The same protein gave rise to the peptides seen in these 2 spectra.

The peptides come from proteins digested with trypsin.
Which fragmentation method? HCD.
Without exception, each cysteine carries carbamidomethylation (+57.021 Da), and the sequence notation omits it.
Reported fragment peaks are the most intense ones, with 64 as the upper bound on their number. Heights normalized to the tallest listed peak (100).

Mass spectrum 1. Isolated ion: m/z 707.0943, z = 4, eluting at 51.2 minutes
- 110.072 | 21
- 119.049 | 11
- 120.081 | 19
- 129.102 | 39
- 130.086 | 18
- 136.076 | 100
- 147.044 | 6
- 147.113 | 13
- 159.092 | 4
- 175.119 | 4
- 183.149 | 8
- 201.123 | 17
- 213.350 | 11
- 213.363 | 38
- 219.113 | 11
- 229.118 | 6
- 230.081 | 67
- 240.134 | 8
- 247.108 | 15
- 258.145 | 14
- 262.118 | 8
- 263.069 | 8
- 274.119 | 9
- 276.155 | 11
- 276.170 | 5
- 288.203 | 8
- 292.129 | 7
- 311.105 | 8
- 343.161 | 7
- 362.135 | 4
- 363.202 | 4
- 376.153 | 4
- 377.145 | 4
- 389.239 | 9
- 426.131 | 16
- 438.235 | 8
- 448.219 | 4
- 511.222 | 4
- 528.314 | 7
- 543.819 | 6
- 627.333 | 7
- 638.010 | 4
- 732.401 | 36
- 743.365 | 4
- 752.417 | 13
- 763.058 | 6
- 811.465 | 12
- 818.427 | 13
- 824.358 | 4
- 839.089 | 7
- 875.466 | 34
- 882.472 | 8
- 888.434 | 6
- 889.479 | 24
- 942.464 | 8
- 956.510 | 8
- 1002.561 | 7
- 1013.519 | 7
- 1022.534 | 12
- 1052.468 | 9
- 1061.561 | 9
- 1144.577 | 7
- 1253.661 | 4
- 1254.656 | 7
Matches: {"YM(ox)DINFDFKGDPIGGHIHSYLLEK": "99%"}
Identified fragments: 147.113 [y1+], 276.155 [y2+], 389.239 [y3+], 752.417 [y6+], 889.479 [y7+], 1002.561 [y8+], 1253.661 [y11+], 627.333 [y11++], 732.401 [y13++], 818.427 [y15++], 882.472 [y16++], 1013.519 [y18++], 763.058 [y20+++], 839.089 [y22+++], 311.105 [b2+], 426.131 [b3+], 129.102 [y1-H2O+], 130.086 [y1-NH3+], 258.145 [y2-H2O+], 247.108 [b2-CH4SO+], 362.135 [b3-CH4SO+], 201.123 [internal-DI-CO], 229.118 [internal-DI], 262.118 [internal-NF], 263.069 [internal-M(ox)D], 276.170 [internal-FK], 343.161 [internal-DIN], 376.153 [internal-M(ox)DI], 377.145 [internal-NFD], 448.219 [internal-DFKG], 110.072 [H immonium], 120.081 [F immonium], 136.076 [Y immonium]

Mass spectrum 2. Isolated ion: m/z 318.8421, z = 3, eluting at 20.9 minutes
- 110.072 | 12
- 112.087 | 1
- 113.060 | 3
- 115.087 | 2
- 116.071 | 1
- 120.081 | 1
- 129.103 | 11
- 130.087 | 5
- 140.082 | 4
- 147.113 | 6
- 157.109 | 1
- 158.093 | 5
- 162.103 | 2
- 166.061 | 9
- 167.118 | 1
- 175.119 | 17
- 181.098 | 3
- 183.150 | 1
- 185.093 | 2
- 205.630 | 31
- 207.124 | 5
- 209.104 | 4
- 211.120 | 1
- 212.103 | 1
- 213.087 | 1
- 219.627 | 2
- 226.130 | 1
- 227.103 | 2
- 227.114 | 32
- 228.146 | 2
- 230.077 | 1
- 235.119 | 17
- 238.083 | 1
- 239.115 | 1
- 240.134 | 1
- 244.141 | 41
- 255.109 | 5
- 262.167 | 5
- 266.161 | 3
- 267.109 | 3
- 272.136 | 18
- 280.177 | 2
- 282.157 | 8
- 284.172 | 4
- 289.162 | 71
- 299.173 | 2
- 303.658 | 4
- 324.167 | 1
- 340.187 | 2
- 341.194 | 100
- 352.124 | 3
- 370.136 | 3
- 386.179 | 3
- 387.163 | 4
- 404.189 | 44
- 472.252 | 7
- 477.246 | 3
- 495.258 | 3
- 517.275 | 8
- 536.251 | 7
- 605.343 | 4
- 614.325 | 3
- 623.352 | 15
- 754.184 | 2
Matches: {"SRPPLDNR": "99%"}
Identified fragments: 175.119 [y1+], 289.162 [y2+], 404.189 [y3+], 517.275 [y4+], 614.325 [y5+], 244.141 [b2+], 341.194 [b3+], 219.627 [b4++], 157.109 [y1-H2O+], 158.093 [y1-NH3+], 272.136 [y2-NH3+], 386.179 [y3-H2O+], 387.163 [y3-NH3+], 226.130 [b2-H2O+], 227.114 [b2-NH3+], 324.167 [b3-NH3+], 230.077 [internal-DN], 112.087 [R-NH3 immonium]

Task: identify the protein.
Unconventional myosin-Ig (MYO1G, B0I1T2, Homo sapiens).

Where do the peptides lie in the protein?
YMDINFDFKGDPIGGHIHSYLLEK (165-188), SRPPLDNR (946-953).

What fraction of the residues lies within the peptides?
Coverage = 32/1018 residues = 3%.